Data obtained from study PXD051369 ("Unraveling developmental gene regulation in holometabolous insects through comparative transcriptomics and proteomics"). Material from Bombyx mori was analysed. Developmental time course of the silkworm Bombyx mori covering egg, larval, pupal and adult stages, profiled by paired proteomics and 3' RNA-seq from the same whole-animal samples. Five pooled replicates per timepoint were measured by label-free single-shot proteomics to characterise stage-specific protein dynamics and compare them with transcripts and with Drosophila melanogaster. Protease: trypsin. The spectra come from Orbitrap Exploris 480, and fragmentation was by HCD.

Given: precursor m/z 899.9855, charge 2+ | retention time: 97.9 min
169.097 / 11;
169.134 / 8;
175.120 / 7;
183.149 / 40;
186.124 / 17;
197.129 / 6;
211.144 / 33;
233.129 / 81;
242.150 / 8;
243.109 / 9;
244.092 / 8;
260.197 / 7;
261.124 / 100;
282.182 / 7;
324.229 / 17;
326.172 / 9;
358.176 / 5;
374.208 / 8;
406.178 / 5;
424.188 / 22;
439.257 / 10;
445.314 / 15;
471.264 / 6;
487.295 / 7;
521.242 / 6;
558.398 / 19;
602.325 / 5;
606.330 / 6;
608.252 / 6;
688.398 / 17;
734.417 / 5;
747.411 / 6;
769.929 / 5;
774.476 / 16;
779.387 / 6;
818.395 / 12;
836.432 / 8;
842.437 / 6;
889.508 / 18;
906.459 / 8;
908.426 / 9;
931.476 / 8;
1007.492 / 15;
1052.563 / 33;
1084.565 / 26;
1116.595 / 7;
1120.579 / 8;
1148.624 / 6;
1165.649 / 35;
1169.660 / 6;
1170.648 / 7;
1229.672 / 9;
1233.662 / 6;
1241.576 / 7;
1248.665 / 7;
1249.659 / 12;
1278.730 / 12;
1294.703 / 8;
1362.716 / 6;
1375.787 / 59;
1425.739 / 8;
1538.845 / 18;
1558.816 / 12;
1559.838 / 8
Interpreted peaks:
| m/z | ion |
|---|---|
| 260.20 | y2+ |
| 445.31 | y3+ |
| 558.40 | y4+ |
| 774.48 | y6+ |
| 889.51 | y7+ |
| 1052.56 | y8+ |
| 1165.65 | y9+ |
| 1278.73 | y10+ |
| 1375.79 | y11+ |
| 688.40 | y11++ |
| 1538.85 | y12+ |
| 769.93 | y12++ |
| 261.12 | b2+ |
| 424.19 | b3+ |
| 521.24 | b4+ |
| 747.41 | b6+ |
| 1241.58 | b10+ |
| 1148.62 | y9-NH3+ |
| 406.18 | b3-H2O+ |
| 1007.49 | b8-H2O+ |
| 233.13 | a2+ |
| 183.15 | int PI-CO |
| 211.14 | int PI |
| 324.23 | int PIL |
| 358.18 | int PYP |
| 374.21 | int YPI |
| 471.26 | int PYPI |
| 487.30 | int YPIL |
Sequences that fit: {"YPYPILYDTDLK[Carbamidomethyl]LK": "85%"}
Modified residues: carbamidomethylation on K12 | Monoisotopic mass: 1797.9553 Da | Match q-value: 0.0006 | Measured neutral mass: 1797.956 Da